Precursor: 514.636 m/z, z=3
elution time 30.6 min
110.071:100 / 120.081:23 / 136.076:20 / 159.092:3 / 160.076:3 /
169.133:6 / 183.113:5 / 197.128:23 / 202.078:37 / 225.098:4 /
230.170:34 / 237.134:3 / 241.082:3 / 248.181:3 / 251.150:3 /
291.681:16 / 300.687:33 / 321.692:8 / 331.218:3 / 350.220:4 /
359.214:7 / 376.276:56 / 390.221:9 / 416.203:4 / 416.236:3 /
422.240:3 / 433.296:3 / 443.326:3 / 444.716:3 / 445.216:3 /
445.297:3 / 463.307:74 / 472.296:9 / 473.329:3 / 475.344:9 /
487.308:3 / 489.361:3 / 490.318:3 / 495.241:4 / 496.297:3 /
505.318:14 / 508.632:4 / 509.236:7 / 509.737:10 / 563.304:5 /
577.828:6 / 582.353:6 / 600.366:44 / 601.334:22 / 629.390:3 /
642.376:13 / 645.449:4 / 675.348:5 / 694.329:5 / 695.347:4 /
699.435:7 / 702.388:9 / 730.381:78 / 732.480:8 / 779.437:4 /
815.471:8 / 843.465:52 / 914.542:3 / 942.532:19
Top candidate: (tmt)-ELEELVHSK(tmt) (0.99)
Modifications: a TMT 6/10/11-plex tag on the N-terminus and a TMT 6/10/11-plex tag on K9
Share of listed intensity explained: 68%
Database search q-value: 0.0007
Neutral mass: 1540.886 Da
Cleavage: one end was not made by the enzyme
Stretches of unproven order: none
Ion assignments: 110.07 imm. H, 225.10 HS internal, 230.17 tag ion, 237.13 VH internal, 291.68 y3-H2O^2, 300.69 y3^2, 331.22 a1, 350.22 y4^2, 359.21 b1, 376.28 y1, 445.30 y2-H2O, 463.31 y2, 472.30 b2, 508.63 precursor-H2O^3, 582.35 y3-H2O, 600.37 y3, 601.33 b3, 699.44 y4, 702.39 a4, 730.38 b4, 815.47 a5, 843.47 b5, 914.54 a6, 942.53 b6

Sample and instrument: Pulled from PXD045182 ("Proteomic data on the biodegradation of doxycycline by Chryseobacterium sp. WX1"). Biological source: Chryseobacterium sp. P567. The sample: strain: WX1; material: cells; time: 24 h; medium: doxycycline degradation medium. Digestion protease: trypsin. Acquisition details: instrument Orbitrap Exploris 480, fragmentation HCD.